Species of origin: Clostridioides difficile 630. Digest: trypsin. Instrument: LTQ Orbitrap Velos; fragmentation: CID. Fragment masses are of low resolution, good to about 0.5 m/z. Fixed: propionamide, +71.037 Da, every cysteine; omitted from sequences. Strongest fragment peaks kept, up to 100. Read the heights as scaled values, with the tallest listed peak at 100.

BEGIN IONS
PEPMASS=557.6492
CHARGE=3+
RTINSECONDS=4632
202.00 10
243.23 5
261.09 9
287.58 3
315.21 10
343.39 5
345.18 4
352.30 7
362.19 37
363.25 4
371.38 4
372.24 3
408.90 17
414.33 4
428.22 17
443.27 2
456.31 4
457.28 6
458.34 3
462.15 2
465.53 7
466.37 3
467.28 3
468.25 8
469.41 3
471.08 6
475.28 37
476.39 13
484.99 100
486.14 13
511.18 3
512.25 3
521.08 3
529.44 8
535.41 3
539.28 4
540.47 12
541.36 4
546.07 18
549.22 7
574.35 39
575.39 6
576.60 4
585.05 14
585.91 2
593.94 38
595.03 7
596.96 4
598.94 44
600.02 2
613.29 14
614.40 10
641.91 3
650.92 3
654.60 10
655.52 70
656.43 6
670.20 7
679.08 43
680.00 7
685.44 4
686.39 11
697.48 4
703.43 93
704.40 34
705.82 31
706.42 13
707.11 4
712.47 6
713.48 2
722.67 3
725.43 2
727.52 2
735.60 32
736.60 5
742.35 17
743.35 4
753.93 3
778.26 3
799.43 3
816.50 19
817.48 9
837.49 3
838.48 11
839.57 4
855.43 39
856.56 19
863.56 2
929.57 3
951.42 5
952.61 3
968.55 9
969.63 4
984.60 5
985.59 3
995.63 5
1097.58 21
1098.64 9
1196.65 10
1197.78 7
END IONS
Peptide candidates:
* SNIGIEQLIEVITNK (0.99)
Formula: C73H127N19O25; Precursor mass error: +0.4 ppm; Taxon: Clostridioides difficile; Neutral mass: 1669.926 Da; Order not shown by the fragments: S1-N2, G4-I5, N14-K15
Annotation: 202.00 b2 | 261.09 y2 | 315.21 b3 | 345.18 y3-NH3 | 362.19 y3 | 363.25 y3 isotope | 408.90 y7 2+ | 428.22 b8 2+ | 467.28 b5-H2O | 468.25 b5-NH3 | 469.41 b5-NH3 isotope | 475.28 y4 | 476.39 y4 isotope | 484.99 b9 2+ | 529.44 y9 2+ | 540.47 b10-H2O 2+ | 574.35 y5 | 575.39 y5 isotope | 585.05 y10-H2O 2+ | 593.94 y10 2+ | 598.94 b11 2+ | 655.52 b12 2+ | 679.08 y12 2+ | 686.39 y6-NH3 | 703.43 y6 | 704.40 y6 isotope | 705.82 b13 2+ | 735.60 y13 2+ | 742.35 b7 | 743.35 b7 isotope | 816.50 y7 | 817.48 y7 isotope | 855.43 b8 | 856.56 b8 isotope | 929.57 y8 | 968.55 b9 | 969.63 b9 isotope | 1097.58 b10 | 1098.64 b10 isotope | 1196.65 b11 | 1197.78 b11 isotope